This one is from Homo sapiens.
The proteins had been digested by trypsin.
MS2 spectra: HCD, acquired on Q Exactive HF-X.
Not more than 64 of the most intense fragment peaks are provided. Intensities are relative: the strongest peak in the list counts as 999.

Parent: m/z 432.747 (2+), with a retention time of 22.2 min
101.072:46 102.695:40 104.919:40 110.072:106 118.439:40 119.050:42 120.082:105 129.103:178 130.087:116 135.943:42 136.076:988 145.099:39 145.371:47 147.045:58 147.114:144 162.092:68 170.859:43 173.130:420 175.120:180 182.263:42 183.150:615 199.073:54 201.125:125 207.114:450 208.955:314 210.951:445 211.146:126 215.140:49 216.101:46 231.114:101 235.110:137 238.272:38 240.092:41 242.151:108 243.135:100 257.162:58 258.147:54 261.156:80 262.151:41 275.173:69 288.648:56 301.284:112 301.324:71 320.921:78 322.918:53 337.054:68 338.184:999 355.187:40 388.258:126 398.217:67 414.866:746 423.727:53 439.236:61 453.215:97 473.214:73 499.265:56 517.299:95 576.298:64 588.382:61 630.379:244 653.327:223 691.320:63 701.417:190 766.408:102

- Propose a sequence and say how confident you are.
  YALELQK
Certainty: 0.99

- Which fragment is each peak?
    101.072 Q immonium
  129.103 y1-H2O+
  130.087 y1-NH3+
  136.076 Y immonium
  147.114 y1+
  207.114 a2+
  235.110 b2+
  257.162 y2-H2O+
  258.147 y2-NH3+
  275.173 y2+
  388.258 y3+
  517.299 y4+
  630.379 y5+
  701.417 y6+

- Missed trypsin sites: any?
  The peptide contains none.

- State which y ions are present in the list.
  y1, y2, y3, y4, y5 and y6.

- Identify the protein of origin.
  Alkaline phosphatase, tissue-nonspecific isozyme (ALPL, P05186), residues 39 to 45.